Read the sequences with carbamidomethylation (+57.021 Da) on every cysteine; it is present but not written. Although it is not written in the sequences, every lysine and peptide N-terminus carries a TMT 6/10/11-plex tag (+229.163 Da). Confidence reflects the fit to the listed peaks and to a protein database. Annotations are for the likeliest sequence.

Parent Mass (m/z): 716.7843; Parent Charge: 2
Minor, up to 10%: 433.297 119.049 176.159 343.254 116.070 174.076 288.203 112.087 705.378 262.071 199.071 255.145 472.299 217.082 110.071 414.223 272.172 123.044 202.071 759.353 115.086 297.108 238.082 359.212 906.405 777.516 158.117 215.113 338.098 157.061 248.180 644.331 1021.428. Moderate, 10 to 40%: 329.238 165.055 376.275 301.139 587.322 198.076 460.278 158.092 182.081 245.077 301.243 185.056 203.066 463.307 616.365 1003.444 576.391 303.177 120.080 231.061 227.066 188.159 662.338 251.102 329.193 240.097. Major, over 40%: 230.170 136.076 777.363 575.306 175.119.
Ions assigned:
| m/z | ion |
|---|---|
| 230.170 | intact tag |
| 136.076 | Imm-Y |
| 777.363 | b5 |
| 575.306 | b3 |
| 329.238 | b1 |
| 460.278 | b2 |
| 182.081 | y1 |
| 301.243 | a1 |
| 662.338 | b4 |
| 759.353 | b5-H2O |
| 297.108 | y2 |
| 906.405 | b6 |
| 644.331 | b4-H2O |
| 1021.428 | b7 |
Putative IDs:
1. VMDSDEDDDY - very high, 99%
Precursor error: -0.7 ppm | Explained intensity: 39% | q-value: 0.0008 | Protein: Programmed cell death protein 5 (PDCD5, O14737) | Organism: Homo sapiens | Neutral mass: 1431.554 Da | Residues the ladder does not order: none

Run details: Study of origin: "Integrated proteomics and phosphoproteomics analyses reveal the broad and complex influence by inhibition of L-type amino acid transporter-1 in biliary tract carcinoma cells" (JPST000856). Material from Homo sapiens was analysed. Experimental condition: strain: KKU-213; material: biliary tract cancer cells; extract: whole proteome. Proteolysis was carried out with trypsin. What were the spectra measured on? Q Exactive.